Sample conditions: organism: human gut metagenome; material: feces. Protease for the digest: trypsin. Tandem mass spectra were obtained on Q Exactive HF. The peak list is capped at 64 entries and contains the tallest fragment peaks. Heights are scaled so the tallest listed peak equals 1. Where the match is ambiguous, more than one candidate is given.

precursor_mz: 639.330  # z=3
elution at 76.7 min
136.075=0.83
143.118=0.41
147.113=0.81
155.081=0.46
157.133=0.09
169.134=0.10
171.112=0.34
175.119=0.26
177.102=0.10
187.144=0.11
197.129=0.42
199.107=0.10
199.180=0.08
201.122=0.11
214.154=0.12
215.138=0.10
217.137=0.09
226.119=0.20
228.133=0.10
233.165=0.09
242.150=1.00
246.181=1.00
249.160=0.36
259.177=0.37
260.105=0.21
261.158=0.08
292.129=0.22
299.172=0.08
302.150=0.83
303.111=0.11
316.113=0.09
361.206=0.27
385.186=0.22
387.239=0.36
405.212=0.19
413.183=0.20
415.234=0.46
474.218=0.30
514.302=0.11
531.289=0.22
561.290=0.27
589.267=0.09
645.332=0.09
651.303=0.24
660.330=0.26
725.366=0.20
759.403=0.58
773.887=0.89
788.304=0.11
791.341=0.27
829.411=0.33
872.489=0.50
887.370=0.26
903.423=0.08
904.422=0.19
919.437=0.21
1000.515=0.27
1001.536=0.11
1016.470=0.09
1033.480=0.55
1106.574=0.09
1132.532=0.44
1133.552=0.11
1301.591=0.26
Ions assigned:
* 147.113 = y1
* 214.154 = a3
* 242.150 = b3
* 246.181 = y2
* 299.172 = internal GLQ
* 302.150 = internal PGF
* 316.113 = internal DAE
* 361.206 = y3
* 415.234 = internal PGFL
* 514.302 = internal PGFLV
* 561.290 = y5
* 725.366 = y13++
* 773.887 = y14++
* 791.341 = y7
* 829.411 = y15-NH3++
* 919.437 = y8
* 1033.480 = y9
Ranking: {"AGLQPGFLVNKDDAEDVK": "very strong"}
Mods: none
Backbone bonds with an ion: 10 of 17
Neutral mass: 1914.968 Da
Residues whose order the peaks leave open: A1-L3, G6-V9, A14-E15